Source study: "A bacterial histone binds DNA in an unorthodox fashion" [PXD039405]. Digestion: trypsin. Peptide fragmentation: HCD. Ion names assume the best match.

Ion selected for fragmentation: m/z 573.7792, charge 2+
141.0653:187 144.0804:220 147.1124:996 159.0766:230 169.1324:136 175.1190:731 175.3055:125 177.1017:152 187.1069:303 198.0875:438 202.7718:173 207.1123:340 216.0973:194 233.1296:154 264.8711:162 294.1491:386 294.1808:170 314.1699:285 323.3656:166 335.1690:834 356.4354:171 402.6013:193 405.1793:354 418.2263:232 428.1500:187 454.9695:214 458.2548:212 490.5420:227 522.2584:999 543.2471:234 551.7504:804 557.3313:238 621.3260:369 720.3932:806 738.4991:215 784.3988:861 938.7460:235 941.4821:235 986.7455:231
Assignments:
* 147.1124 = y1 +K
* 294.1491 = y2 +M[+15.9949]
* 522.2584 = y4 +VE
* 621.3260 = y5 +V
* 159.0766 = b2 +AS
* 216.0973 = b3 +G
* 405.1793 = y3-H2O
* 557.3313 = y5-CH4SO
* 720.3932 = y6-CH4SO
* 141.0653 = b2-H2O
* 198.0875 = b3-H2O
Rank 1: ASGFYVVEM[+15.9949]K [confident]
PTMs: oxidation on M9 | Explained intensity: 39% | Cleavages seen: 6 of 9 | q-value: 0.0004 | Protein match: Alpha-2-macroglobulin (B9G79_16840, A0A1Z3NCB9) | Protein positions: 437-446 | Precursor neutral mass: 1145.544 Da